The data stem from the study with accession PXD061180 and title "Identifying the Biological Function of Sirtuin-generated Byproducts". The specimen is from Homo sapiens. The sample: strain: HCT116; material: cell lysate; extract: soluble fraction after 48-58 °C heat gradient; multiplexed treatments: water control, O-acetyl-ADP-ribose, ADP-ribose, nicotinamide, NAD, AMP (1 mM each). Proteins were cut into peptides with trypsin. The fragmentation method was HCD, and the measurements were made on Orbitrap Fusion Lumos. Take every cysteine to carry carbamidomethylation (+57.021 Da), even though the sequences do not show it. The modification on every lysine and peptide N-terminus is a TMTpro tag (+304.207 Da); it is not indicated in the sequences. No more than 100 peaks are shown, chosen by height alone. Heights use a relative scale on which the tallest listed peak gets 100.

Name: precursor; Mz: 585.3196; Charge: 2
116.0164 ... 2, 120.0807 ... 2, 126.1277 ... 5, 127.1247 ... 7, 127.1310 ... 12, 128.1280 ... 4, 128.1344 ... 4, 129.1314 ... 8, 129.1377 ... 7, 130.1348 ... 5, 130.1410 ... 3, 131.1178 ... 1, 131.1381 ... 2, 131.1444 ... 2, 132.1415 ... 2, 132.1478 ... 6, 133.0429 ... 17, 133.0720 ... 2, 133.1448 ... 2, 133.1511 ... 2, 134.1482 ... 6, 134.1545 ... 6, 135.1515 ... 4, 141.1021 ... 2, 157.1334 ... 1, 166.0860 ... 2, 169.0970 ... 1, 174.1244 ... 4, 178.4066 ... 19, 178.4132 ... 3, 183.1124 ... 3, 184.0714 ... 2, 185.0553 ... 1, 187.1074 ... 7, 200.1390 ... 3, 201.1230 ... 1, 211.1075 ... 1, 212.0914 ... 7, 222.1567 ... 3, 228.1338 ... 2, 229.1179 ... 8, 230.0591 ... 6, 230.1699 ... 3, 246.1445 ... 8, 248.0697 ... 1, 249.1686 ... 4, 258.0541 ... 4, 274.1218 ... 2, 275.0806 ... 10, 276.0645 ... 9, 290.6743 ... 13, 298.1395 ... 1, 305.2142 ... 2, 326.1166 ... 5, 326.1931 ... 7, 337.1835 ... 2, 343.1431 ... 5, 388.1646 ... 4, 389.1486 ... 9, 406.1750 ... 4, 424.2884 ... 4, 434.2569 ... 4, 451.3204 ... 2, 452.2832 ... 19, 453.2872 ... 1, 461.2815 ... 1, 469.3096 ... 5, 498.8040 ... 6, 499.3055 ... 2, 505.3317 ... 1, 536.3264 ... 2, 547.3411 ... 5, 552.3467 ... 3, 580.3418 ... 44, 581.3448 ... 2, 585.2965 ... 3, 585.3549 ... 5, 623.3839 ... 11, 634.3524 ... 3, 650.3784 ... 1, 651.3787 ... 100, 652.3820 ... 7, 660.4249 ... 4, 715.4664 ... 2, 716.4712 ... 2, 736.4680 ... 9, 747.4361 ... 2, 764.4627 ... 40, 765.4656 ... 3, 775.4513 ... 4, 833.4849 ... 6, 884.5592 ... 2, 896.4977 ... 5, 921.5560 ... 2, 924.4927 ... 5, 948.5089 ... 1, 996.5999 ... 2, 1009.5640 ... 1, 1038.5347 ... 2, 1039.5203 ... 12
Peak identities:
- immonium F, 120.0807
- reporter ion, 126.1277
- reporter ion, 127.1247
- reporter ion, 127.1310
- reporter ion, 128.1280
- reporter ion, 128.1344
- reporter ion, 129.1314
- reporter ion, 129.1377
- reporter ion, 130.1348
- reporter ion, 130.1410
- reporter ion, 131.1381
- reporter ion, 131.1444
- reporter ion, 132.1415
- reporter ion, 132.1478
- immonium C(cam), 133.0429
- reporter ion, 133.1448
- reporter ion, 133.1511
- reporter ion, 134.1482
- reporter ion, 134.1545
- reporter ion, 135.1515
- y2-H2O+, 228.1338
- y2-NH3+, 229.1179
- y2+, 246.1445
- internal-LC, 274.1218
- internal-CN, 275.0806
- cleaved tag, 305.2142
- y3-H2O+, 388.1646
- y3-NH3+, 389.1486
- y3+, 406.1750
- a1+, 424.2884
- b1+, 452.2832
- b1+ 13C, 453.2872
- a2+, 552.3467
- b2+, 580.3418
- b2+ 13C, 581.3448
- a3+, 623.3839
- b3-NH3+, 634.3524
- b3+, 651.3787
- b3+ 13C, 652.3820
- a4+, 736.4680
- b4-NH3+, 747.4361
- b4+, 764.4627
- b4+ 13C, 765.4656
- a5+, 896.4977
- b5+, 924.4927
- b6+, 1038.5347
Leading candidate: FQALCNL
Confidence in the match: 0.99
Also possible: -
Theoretical neutral mass: 1168.6235 Da
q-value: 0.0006
Measured neutral mass: 1168.625 Da
Specificity: one end was not made by the enzyme
Residues the ladder does not order: none